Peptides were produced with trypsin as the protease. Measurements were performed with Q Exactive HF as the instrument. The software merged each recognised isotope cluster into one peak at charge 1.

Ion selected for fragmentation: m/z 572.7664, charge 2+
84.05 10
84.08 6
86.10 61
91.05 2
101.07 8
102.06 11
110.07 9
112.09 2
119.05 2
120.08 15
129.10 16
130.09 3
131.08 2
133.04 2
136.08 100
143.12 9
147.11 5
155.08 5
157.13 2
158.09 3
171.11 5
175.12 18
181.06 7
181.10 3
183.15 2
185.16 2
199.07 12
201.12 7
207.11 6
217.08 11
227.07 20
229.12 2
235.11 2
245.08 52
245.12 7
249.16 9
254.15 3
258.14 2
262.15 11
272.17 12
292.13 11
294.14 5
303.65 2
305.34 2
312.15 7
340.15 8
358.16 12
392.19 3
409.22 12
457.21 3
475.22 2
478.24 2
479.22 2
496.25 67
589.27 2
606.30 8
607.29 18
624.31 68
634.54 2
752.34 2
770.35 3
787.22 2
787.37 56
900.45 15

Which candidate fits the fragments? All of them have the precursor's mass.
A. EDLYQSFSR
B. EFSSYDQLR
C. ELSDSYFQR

Choose A, EDLYQSFSR. Matched b and y ions: 9 for A, 1 for B and 1 for C.

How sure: confident, 99%
Marked peaks: 84.05 [imm. E-H2O], 86.10 [imm. L/I], 101.07 [imm. Q], 102.06 [a1+], 112.09 [imm. R-NH3], 120.08 [imm. F], 136.08 [imm. Y], 158.09 [y1-NH3+], 175.12 [y1+], 201.12 [DL-CO internal], 207.11 [SF-CO internal], 217.08 [a2+], 227.07 [b2-H2O+], 229.12 [DL internal], 235.11 [SF internal], 245.08 [b2+], 245.12 [y2-NH3+], 262.15 [y2+], 292.13 [YQ internal], 303.65 [y5-H2O++], 340.15 [b3-H2O+], 358.16 [b3+], 392.19 [y3-NH3+], 409.22 [y3+], 478.24 [y4-H2O+], 479.22 [y4-NH3+], 496.25 [y4+], 606.30 [y5-H2O+], 607.29 [y5-NH3+], 624.31 [y5+], 770.35 [y6-NH3+], 787.37 [y6+], 900.45 [y7+]